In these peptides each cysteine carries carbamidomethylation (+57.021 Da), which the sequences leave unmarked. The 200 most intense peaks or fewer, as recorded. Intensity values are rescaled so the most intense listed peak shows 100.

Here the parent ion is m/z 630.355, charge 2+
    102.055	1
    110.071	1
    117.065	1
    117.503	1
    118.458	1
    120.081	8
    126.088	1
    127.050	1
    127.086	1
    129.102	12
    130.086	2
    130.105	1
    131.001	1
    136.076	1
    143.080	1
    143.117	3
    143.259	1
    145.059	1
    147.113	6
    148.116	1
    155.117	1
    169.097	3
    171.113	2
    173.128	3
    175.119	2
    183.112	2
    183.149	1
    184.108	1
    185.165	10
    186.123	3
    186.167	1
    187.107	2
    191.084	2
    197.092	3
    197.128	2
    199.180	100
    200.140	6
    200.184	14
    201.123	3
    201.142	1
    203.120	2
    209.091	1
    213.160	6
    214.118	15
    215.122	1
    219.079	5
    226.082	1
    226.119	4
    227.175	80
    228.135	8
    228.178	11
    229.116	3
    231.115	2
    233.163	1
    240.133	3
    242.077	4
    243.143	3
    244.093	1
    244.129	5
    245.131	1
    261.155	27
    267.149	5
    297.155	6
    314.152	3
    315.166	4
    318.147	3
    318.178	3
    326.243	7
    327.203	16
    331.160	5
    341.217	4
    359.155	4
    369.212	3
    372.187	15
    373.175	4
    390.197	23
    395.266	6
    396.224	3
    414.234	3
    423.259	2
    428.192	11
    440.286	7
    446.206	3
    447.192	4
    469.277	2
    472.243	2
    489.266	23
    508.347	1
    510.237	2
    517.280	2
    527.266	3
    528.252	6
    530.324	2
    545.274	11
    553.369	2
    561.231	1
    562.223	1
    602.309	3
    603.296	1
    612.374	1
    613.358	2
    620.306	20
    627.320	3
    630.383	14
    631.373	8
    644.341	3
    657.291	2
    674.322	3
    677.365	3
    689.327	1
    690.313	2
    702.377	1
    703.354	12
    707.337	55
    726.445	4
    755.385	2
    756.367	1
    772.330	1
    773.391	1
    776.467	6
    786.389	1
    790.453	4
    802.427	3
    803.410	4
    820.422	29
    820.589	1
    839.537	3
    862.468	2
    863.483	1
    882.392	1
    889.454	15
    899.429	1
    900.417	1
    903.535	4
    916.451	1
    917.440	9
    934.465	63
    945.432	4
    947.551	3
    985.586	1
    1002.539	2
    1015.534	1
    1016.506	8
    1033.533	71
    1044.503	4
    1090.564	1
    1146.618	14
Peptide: ILVNLSMVENK
Certainty: confident
Explained intensity: 74%
Observed mass: 1258.695 Da
Peaks accounted for:
147.113,y1+
261.155,y2+
390.197,y3+
489.266,y4+
620.306,y5+
707.337,y6+
820.422,y7+
934.465,y8+
1033.533,y9+
1146.618,y10+
227.175,b2+
326.243,b3+
440.286,b4+
553.369,b5+
129.102,y1-H2O+
130.086,y1-NH3+
243.143,y2-H2O+
244.129,y2-NH3+
372.187,y3-H2O+
373.175,y3-NH3+
472.243,y4-NH3+
689.327,y6-H2O+
690.313,y6-NH3+
916.451,y8-H2O+
917.440,y8-NH3+
1016.506,y9-NH3+
423.259,b4-NH3+
199.180,a2+
173.128,internal LS-CO
183.112,internal LS-H2O
185.165,internal LV-CO
186.123,internal VN-CO
191.084,internal SM-CO
200.140,internal NL-CO
201.123,internal LS
203.120,internal MV-CO
213.160,internal LV
214.118,internal VN
219.079,internal SM
226.082,internal EN-H2O
228.135,internal NL
229.116,internal VE
231.115,internal MV
244.093,internal EN
297.155,internal NLS-H2O
315.166,internal NLS
318.147,internal SMV
327.203,internal LVN
414.234,internal VNLS
446.206,internal NLSM
447.192,internal SMVE
102.055,Imm-E
130.105,y1-H2O+ M+1
148.116,y1+ M+1
186.167,internal LV-CO M+1
200.184,a2+ M+1
201.142,internal NL-CO M+1
215.122,internal VN M+1
228.178,b2+ M+1
245.131,y2-NH3+ M+1

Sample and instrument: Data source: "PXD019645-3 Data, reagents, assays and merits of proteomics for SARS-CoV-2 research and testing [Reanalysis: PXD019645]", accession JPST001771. Sample conditions: material: cells. Protease used: trypsin. MS instrument: Orbitrap Fusion Lumos.